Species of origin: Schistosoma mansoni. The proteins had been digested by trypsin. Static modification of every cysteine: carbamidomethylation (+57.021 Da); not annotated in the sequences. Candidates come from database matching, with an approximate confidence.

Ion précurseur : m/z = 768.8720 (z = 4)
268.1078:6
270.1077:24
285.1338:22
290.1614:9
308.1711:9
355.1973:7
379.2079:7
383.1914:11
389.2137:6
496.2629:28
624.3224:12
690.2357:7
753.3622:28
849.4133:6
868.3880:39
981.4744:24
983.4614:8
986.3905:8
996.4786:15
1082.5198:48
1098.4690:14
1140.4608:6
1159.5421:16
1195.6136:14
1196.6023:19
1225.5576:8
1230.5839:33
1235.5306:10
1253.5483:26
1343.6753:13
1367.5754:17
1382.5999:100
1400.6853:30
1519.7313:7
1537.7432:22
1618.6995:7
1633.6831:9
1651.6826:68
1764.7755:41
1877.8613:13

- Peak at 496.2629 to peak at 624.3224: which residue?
  A gap of 128.0595 fits glutamine (Q), residue mass 128.0586.

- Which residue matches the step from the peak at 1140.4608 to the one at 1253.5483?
  Spacing 113.0875 -> leucine or isoleucine (L/I), residue mass 113.0841.

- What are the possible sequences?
  FHDEGDREPGLEPGDLIITLDEQPHSR
Confidence: 99%

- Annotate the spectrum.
  int PGD = 270.1077; b2 = 285.1338; int PGDL = 383.1914; y4 = 496.2629; y5 = 624.3224; y6 = 753.3622; y7 = 868.3880; y8 = 981.4744; b8 = 986.3905; y9 = 1082.5198; b10 = 1140.4608; y10 = 1195.6136; a11 = 1225.5576; b11-H2O = 1235.5306; b11 = 1253.5483; b12 = 1382.5999; b15-H2O = 1633.6831; b15 = 1651.6826; b16 = 1764.7755; b17 = 1877.8613